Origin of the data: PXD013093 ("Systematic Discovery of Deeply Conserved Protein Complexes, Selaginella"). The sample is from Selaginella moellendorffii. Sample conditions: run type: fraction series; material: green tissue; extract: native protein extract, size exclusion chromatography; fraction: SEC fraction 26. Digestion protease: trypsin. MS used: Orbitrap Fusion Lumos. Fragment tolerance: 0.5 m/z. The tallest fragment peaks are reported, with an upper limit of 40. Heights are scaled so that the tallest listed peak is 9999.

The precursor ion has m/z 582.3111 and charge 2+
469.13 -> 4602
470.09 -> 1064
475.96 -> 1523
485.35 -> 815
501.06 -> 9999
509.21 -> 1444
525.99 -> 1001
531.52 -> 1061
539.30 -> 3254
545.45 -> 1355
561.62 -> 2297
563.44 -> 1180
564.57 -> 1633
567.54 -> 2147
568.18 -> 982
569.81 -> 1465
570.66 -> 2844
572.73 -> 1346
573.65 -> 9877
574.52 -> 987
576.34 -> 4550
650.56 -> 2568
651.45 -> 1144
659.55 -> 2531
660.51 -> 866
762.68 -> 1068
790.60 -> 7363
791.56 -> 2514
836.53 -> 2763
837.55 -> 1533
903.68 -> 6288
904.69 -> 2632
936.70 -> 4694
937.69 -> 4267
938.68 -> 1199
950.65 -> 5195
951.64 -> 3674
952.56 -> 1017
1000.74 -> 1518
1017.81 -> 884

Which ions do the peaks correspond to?
501.06: y9++; 573.65: prec-H2O++; 790.60: y7; 903.68: y8; 904.69: y8 M+1; 659.55: y6; 791.56: y7 M+1; 1000.74: y9; 762.68: b6; 531.52: y5; 1017.81: b9; 660.51: y6 M+1

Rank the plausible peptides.
1. YPIMQEALAK [0.99]

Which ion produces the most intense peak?
m/z 501.06 is y9++: the last 9 residues (PIMQEALAK), charge 2+.

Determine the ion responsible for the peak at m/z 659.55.
The identity of the m/z 659.55 peak is y6: the last 6 residues (QEALAK), charge 1+.